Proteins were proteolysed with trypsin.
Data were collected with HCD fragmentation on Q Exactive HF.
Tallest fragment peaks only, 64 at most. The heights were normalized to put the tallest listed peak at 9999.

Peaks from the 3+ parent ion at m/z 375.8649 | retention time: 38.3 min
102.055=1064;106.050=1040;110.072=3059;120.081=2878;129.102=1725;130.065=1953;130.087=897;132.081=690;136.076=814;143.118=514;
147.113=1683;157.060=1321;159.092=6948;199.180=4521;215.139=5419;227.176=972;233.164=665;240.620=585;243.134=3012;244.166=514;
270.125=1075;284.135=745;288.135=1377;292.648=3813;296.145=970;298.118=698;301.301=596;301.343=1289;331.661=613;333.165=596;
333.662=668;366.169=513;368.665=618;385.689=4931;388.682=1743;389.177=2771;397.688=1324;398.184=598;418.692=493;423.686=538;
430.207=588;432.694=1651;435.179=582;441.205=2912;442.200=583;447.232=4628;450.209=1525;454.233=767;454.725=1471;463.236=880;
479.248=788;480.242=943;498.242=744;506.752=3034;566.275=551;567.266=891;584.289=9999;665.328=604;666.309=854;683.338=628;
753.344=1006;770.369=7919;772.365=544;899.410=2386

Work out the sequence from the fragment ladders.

Precursor: m/z 375.8649; charge: 3+; neutral mass: 1124.573 Da.

y ladder from the C-terminus, baseline water + proton = 19.018:
y1 106.050: +87.032 = S
y(n) 447.232: +341.182 = a stretch of undetermined residues
y(n) 584.289: +137.057 = H
y(n) 770.369: +186.080 = W
y(n) 899.410: +129.041 = E
Between the last y ion and the whole peptide (MH+): 226.17 = a gap consistent with L/I + L/I

Partial sequence: {226.17}EWH{341.182}S.

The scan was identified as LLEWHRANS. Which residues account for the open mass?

LL weighs 226.168, for the gap of 226.17.
RAN weighs 341.181, for the gap of 341.182.
The whole peptide comes to 1124.573 Da, against 1124.573 measured.

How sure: 99%
What each peak is:
- imm E, 102.055
- y1, 106.050
- imm H, 110.072
- imm W, 159.092
- a2, 199.180
- int LE-CO, 215.139
- b2, 227.176
- int LE, 243.134
- y5-NH3++, 284.135
- y5++, 292.648
- y6++, 385.689
- y4-NH3, 430.207
- y7-H2O++, 441.205
- y4, 447.232
- y7++, 450.209
- int HRAN, 479.248
- y8-NH3++, 498.242
- y8++, 506.752
- y5-H2O, 566.275
- y5-NH3, 567.266
- y5, 584.289
- y6-NH3, 753.344
- y6, 770.369
- y7, 899.410